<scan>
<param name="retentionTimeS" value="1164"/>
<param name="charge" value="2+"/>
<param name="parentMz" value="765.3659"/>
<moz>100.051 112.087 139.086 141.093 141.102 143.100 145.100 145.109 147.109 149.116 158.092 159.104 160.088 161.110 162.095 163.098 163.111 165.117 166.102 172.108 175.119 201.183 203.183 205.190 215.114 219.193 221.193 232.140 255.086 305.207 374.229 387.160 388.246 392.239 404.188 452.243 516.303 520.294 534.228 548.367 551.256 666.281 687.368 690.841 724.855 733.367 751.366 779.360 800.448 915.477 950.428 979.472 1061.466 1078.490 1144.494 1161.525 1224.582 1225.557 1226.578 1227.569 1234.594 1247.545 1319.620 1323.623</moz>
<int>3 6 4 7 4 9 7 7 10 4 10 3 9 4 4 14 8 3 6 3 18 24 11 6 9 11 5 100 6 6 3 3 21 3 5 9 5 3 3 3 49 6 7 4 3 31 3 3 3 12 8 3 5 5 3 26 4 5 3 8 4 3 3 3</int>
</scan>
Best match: [+304.2054]-M[+15.9949]QGNIDFGDGR (almost certain, 99%)
Modified residues: an iTRAQ 8-plex tag on the N-terminus and oxidation on M1
Molecular formula: C56[13C]7H100N19[15N]O22S
Bonds covered: 8 of 10
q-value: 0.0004
From protein: Nitrate transport protein (MAE_14800, B0JUB4)
Protein positions: 326-336
What each peak is: 175.119 y(1) +R | 232.140 y(2) +G | 404.188 y(4) +GD | 551.256 y(5) +F | 666.281 y(6) +D | 779.360 y(7) +I | 950.428 y(9) +GN | 1078.490 y(10) +Q | 452.243 b(1) +[+304.2054]-M[+15.9949] | 751.366 b(4) +QGN | 979.472 b(6) +ID | 158.092 y(1)-NH3 | 215.114 y(2)-NH3 | 387.160 y(4)-NH3 | 534.228 y(5)-NH3 | 1061.466 y(10)-NH3 | 516.303 b(2)-CH4SO | 687.368 b(4)-CH4SO | 733.367 b(4)-H2O | 800.448 b(5)-CH4SO | 915.477 b(6)-CH4SO | 1234.594 b(9)-CH4SO | 112.087 immonium R-NH3

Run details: The specimen is from Microcystis aeruginosa. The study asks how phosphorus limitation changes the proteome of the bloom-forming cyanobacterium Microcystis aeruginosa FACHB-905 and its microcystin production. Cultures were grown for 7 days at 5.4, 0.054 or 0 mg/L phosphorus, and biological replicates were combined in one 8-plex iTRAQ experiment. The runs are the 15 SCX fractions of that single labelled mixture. Recorded for this sample: strain: FACHB-905; material: cells; medium: BG-11 with varied phosphorus; time: 7 days; mixed conditions: phosphorus 5.4 mg/L (2 replicates), 0.054 mg/L (3 replicates), 0 mg/L (3 replicates); fraction: SCX fraction 5. The digest was prepared with trypsin. Acquired on Q Exactive HF with HCD.